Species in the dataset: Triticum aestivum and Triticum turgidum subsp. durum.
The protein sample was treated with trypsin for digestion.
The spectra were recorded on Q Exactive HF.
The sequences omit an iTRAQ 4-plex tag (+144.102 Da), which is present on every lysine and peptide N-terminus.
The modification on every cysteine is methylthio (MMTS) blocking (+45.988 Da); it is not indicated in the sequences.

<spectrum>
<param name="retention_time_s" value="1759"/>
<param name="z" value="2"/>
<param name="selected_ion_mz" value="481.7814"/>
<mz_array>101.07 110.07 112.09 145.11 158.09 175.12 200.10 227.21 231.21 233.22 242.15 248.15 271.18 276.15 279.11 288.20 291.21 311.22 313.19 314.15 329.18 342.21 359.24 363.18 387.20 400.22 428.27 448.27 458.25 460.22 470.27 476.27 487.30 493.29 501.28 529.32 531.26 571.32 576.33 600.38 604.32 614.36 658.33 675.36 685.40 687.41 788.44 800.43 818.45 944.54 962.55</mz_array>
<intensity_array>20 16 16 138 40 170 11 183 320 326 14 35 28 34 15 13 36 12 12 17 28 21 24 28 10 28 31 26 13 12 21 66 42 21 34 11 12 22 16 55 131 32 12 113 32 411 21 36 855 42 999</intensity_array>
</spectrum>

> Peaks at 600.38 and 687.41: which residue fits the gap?
The separation is 87.03, consistent with serine (S) at residue mass 87.03.

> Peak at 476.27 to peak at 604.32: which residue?
A difference of 128.05 is observed; it matches glutamine (Q), residue mass 128.06.

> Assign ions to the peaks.
101.07 → immonium Q
112.09 → immonium R-NH3
145.11 → cleaved tag
158.09 → y1-NH3
175.12 → y1
248.15 → a1
271.18 → y2-NH3
276.15 → b1
288.20 → y2
313.19 → internal-LQA
329.18 → internal-SLQ
342.21 → y3-NH3
359.24 → y3
363.18 → b2
400.22 → internal-SLQA
448.27 → a3
458.25 → b3-H2O
470.27 → y4-NH3
476.27 → b3
487.30 → y4
576.33 → a4
600.38 → y5
604.32 → b4
658.33 → b5-NH3
675.36 → b5
687.41 → y6
788.44 → b6
962.55 → prec

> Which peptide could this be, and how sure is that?
MSLQALR (prob. 98%)